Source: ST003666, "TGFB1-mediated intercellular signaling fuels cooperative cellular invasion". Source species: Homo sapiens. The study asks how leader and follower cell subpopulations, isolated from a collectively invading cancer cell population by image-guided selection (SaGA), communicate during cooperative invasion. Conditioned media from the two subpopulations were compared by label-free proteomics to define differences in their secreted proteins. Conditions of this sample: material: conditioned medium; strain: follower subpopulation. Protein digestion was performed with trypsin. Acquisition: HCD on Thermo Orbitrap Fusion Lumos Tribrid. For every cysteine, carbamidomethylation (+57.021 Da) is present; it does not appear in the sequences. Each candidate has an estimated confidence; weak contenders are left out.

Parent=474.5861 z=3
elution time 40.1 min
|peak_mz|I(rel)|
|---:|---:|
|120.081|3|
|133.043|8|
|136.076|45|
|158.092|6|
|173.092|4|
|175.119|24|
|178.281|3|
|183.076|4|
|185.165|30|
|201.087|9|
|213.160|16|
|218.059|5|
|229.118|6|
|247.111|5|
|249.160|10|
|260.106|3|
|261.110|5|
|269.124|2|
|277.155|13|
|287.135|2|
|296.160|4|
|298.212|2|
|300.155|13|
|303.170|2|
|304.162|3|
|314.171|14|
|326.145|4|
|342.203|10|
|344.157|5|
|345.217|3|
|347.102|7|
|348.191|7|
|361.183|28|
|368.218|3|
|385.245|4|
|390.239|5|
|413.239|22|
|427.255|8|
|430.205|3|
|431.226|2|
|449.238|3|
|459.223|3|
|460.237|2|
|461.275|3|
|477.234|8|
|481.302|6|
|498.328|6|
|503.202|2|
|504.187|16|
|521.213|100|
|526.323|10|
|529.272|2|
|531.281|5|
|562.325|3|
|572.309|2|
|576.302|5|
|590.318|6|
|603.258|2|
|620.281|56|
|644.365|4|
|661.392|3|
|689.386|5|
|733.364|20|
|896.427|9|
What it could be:
1. LVEALYLVCGER, probability 99%
Modifications: only the fixed ones | Chemical formula: C63H104N16O19S | Monoisotopic mass: 1420.7384 Da | Observed mass: 1420.736 Da | Termini: one end was not made by the enzyme | Residues whose order the peaks leave open: L1-V2
Explained peaks:
mz,ion
175.119,y1
304.162,y2
361.183,y3
521.213,y4
261.110,y4^2+
620.281,y5
733.364,y6
896.427,y7
213.160,b2
342.203,b3
413.239,b4
526.323,b5
689.386,b6
158.092,y1-NH3
287.135,y2-NH3
344.157,y3-NH3
503.202,y4-H2O
504.187,y4-NH3
603.258,y5-NH3
185.165,a2
385.245,a4
498.328,a5
661.392,a6
173.092,internal-EA-CO
183.076,internal-EA-H2O
201.087,internal-EA
218.059,internal-CG
229.118,internal-VE
249.160,internal-LY-CO
260.106,internal-VC
277.155,internal-LY
296.160,internal-EAL-H2O
300.155,internal-VEA
314.171,internal-EAL
347.102,internal-CGE
348.191,internal-ALY
390.239,internal-LYL
461.275,internal-ALYL
477.234,internal-EALY
133.043,imm. C(cam)
136.076,imm. Y